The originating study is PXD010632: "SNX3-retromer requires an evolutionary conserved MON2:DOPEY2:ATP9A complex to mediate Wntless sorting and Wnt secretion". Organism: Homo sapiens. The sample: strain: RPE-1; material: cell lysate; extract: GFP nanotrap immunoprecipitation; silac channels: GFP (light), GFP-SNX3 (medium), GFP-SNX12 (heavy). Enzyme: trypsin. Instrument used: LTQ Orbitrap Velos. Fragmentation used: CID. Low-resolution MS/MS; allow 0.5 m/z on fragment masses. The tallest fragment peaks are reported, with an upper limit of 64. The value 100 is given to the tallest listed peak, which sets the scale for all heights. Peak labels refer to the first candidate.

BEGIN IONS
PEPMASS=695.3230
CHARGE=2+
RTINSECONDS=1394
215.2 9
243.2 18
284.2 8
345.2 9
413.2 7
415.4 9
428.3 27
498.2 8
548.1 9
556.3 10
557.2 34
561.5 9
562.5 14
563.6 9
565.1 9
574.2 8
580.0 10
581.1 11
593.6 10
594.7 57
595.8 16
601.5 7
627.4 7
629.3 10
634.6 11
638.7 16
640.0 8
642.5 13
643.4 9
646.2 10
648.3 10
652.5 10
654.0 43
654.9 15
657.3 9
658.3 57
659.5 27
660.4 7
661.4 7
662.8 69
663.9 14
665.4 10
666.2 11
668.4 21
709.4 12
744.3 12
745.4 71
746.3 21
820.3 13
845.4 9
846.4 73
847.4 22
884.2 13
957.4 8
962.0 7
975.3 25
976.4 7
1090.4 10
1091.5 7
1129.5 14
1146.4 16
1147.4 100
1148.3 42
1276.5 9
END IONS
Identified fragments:
| m/z | ion |
|---|---|
| 215.2 | a2 |
| 243.2 | b2 |
| 428.3 | y4 |
| 557.2 | y5 |
| 574.2 | y11++ |
| 627.4 | b6-H2O |
| 638.7 | y12++ |
| 658.3 | y6 |
| 659.5 | y6 isotope |
| 745.4 | y7 |
| 746.3 | y7 isotope |
| 846.4 | y8 |
| 847.4 | y8 isotope |
| 957.4 | y9-H2O |
| 975.3 | y9 |
| 976.4 | y9 isotope |
| 1090.4 | y10 |
| 1091.5 | y10 isotope |
| 1129.5 | y11-H2O |
| 1147.4 | y11 |
| 1148.3 | y11 isotope |
| 1276.5 | y12 |
Matches:
1) IEGDETSTEAATR[+10.0083], 99%
PTMs: a heavy SILAC label on R13; Chemical formula: C48[13C]6H90N12[15N]4O26; Calculated mass: 1388.6295 Da; Explained intensity: 51%; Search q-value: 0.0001; Source protein: DNA-directed RNA polymerases I, II, and III subunit RPABC3 (POLR2H, P52434)